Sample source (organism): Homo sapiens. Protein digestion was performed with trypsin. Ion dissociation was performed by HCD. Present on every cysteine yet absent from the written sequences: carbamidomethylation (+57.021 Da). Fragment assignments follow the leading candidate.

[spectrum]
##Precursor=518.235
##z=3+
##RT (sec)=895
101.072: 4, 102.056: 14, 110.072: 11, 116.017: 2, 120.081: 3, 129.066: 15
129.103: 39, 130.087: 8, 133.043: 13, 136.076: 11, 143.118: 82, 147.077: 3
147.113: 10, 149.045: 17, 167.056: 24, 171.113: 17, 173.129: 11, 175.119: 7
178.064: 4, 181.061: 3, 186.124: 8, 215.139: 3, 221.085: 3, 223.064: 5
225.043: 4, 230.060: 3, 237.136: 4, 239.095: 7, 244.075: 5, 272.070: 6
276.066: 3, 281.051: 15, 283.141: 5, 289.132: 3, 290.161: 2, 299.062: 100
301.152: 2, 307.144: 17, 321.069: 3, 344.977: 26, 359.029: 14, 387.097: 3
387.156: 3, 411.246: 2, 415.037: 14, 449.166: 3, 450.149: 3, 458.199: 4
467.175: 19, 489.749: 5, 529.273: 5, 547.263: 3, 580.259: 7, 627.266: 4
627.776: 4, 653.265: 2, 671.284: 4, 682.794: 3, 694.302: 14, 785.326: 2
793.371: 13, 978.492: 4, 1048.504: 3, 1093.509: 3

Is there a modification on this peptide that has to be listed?
No modification to report.

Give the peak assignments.
y(1) +K	147.11
y(2) +C	307.14
y(3) +C	467.18
y(4) +I	580.26
y(5) +N	694.30
y(6) +V	793.37
y(8) +GK	978.49
y(8)^2	489.75
y(9) +D	1093.51
y(9)^2	547.26
b(2) +GL	171.11
y(1)-H2O	129.10
y(1)-NH3	130.09
y(2)-H2O	289.13
y(3)-H2O	449.17
y(3)-NH3	450.15
y(11)-H2O^2	682.79
a(2)	143.12
DGK internal	301.15
imm. E	102.06
imm. C(cam)	133.04

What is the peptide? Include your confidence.
  GLECDGKVNICCK - almost certain

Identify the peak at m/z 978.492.
m/z 978.492 is y(8): the last 8 residues (GKVNICCK), charge 1+.

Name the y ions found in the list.
y1, y2, y3, y4, y5, y6, y8 and y9.